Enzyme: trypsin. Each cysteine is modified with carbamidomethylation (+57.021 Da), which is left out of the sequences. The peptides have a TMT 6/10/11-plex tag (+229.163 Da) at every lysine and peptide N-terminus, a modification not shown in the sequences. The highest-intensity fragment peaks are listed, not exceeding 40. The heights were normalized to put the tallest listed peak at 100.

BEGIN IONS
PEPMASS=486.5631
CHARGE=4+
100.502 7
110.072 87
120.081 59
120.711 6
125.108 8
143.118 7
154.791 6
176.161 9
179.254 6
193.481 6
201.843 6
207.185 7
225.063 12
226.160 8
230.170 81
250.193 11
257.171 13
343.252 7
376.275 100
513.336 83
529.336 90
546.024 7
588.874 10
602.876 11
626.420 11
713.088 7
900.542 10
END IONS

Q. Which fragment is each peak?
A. 376.275 y1, 529.336 b5^2, 110.072 imm(H), 513.336 y2, 230.170 whole tag, 120.081 imm(F), 257.171 y2^2, 626.420 y3, 602.876 b6^2, 343.252 b1

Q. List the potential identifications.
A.
  LKIEDFILHK, 0.99

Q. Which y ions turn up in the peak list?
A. y1, y2 and y3.

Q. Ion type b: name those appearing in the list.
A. b1, b5 and b6.

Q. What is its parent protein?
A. Protein kinase C theta type (PRKCQ, Q04759), residues 375 to 384.

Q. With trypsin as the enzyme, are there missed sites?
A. Yes; the enzyme missed 1, after K2.